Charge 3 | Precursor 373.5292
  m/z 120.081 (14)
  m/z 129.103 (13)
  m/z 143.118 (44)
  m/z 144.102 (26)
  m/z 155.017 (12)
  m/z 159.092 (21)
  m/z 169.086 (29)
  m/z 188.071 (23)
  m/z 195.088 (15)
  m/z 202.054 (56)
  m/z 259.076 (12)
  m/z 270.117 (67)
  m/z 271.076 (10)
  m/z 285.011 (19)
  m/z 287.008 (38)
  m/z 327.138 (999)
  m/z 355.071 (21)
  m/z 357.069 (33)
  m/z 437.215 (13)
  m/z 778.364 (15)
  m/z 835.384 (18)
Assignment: AVLGHELGHW (prob. 60%)
Measured neutral mass: 1117.566 Da
Marked peaks:
mz,ion
143.118,a2
159.092,W immonium
778.364,y6
835.384,y7

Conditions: Source species: Homo sapiens. Data were acquired on peptides that had not been treated with a protease. Source instrument: orbitrap.